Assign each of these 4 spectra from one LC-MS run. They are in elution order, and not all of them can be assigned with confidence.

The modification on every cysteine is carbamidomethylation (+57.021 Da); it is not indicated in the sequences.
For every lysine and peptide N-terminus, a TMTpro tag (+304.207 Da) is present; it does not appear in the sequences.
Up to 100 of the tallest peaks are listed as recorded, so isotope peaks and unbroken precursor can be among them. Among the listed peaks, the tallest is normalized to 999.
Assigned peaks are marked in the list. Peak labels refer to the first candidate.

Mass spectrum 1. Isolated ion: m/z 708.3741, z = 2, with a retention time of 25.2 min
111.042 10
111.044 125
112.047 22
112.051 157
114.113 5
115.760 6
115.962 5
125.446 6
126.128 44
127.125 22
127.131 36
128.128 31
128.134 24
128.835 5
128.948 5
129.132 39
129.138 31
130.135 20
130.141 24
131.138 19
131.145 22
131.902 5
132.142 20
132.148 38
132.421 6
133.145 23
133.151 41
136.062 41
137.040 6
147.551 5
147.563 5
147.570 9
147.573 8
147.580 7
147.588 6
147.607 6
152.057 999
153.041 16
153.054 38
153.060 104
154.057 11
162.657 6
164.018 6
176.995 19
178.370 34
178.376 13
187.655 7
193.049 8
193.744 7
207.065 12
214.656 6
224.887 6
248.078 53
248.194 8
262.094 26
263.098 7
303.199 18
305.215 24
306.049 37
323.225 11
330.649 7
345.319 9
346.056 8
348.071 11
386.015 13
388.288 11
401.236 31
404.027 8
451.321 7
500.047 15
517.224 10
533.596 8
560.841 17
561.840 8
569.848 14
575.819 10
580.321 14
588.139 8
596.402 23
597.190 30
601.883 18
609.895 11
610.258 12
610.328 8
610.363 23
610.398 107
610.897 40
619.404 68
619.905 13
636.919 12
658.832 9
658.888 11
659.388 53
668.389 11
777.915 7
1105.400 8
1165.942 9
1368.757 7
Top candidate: unidentified

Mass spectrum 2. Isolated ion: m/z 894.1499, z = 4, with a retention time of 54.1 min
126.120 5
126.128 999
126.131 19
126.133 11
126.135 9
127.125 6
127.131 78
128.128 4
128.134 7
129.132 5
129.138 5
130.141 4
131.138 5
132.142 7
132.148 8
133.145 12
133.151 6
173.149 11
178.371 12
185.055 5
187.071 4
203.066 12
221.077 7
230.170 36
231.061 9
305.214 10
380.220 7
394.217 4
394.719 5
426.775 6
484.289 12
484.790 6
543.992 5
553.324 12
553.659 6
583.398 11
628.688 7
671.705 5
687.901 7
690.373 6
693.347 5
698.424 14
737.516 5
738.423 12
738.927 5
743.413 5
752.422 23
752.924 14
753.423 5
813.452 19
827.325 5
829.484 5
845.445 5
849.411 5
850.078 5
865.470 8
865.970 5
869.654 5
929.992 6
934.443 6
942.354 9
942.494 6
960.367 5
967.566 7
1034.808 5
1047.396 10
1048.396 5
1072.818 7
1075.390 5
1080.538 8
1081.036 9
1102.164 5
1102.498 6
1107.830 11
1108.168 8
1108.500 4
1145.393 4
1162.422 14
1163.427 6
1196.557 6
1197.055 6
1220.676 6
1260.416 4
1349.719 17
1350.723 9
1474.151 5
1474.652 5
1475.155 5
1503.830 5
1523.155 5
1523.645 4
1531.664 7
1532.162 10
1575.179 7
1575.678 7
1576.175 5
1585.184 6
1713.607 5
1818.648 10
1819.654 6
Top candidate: none found

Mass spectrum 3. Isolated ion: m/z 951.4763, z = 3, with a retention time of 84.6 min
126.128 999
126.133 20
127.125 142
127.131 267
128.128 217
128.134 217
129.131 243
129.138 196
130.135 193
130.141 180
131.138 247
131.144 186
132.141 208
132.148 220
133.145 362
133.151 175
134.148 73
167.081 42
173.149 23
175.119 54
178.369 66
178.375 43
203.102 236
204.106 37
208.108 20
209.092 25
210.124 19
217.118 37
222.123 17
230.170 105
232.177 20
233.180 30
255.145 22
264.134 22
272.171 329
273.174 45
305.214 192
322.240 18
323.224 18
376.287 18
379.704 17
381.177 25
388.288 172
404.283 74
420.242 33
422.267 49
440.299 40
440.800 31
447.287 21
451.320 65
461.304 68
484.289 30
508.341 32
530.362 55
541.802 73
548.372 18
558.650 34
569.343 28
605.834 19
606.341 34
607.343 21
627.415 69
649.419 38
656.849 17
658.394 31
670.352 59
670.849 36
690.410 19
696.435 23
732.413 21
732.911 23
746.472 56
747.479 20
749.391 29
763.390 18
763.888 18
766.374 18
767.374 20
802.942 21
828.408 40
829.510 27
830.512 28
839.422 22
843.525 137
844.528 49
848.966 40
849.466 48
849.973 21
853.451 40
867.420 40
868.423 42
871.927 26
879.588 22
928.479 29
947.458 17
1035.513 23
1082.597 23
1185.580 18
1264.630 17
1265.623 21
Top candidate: no reliable match

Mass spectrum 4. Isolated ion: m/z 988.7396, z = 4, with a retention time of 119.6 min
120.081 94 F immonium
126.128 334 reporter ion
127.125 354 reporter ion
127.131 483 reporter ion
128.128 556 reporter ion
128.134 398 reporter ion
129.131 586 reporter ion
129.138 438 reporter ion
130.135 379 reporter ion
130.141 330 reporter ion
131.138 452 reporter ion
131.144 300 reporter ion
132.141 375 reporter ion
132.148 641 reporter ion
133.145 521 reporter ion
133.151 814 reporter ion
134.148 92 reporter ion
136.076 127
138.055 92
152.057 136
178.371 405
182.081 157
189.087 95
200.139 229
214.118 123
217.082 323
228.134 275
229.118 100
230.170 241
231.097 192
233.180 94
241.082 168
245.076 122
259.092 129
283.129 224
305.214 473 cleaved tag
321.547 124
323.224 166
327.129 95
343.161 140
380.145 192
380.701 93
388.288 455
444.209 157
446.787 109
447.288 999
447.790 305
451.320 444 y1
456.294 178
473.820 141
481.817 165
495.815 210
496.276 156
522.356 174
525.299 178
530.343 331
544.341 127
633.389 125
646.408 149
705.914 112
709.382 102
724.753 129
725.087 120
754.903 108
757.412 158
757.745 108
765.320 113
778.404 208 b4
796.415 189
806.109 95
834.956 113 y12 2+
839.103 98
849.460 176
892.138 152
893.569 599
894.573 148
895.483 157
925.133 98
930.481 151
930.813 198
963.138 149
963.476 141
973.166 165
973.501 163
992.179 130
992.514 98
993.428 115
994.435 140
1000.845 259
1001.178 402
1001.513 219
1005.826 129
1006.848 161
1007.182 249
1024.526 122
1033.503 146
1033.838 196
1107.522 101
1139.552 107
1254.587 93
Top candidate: DVMQVT[Phospho]FMS[Phospho]NSFKSSSVALNM[Oxidation]QRQK (30%); or anything else (70%)

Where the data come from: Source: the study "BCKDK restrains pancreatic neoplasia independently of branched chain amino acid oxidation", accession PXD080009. Organism(s): Mus musculus. Digested with trypsin. Instrument and fragmentation method: Orbitrap Fusion Lumos, HCD.